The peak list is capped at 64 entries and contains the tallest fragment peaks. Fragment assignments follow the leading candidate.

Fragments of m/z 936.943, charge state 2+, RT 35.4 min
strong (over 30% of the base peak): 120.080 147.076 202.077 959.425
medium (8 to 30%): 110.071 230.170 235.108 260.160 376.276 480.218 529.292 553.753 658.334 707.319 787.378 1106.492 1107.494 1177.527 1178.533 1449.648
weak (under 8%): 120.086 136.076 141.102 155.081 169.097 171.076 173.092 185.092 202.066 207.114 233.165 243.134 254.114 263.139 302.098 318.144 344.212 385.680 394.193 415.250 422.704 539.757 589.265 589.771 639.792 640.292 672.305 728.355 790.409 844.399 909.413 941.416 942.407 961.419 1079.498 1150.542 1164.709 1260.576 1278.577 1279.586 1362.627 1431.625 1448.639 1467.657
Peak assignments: y(1) = 147.076, y(2) = 260.160, b(1) = 344.212, b(2) = 415.250, b(3) = 529.292, b(4) = 658.334, b(5) = 787.378, b(6) = 844.399, b(7) = 959.425, b(8) = 1106.492, b(9) = 1177.527, b(10) = 1278.577, y(2)-NH3 = 243.134, b(7)-H2O = 941.416, b(7)-NH3 = 942.407, b(10)-H2O = 1260.576, b(12)-H2O = 1448.639, internal AT-H2O = 155.081, internal AT = 173.092, internal SF-CO = 207.114, internal SF = 235.108, internal EGD = 302.098, immonium F = 120.080, intact tag = 230.170, b(8) M+1 = 1107.494, b(9) M+1 = 1178.533
ID: (tmt)-NANEEGDFATTSFLQ
ID confidence: 99%
Molecular formula: C78[13C]4H122N19[15N]O30
Calculated mass: 1871.8740 Da
Cleavages seen: 12 of 14
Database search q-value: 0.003
Protein match: Ferritin (EG352_17660, A0AAD1DX14)
Observed mass: 1871.871 Da
Termini: one end was not made by the enzyme
Order taken from the database: T11-F13

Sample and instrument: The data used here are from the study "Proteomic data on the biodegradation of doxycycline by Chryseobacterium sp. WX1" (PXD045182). Sample: Chryseobacterium sp. P567. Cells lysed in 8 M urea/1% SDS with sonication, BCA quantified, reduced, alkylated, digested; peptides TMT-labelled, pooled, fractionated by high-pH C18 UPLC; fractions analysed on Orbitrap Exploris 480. Experimental condition: strain: WX1; material: cells; time: 24 h; medium: doxycycline degradation medium. The peptides result from digestion with trypsin. Fragmentation: HCD; instrument: Orbitrap Exploris 480.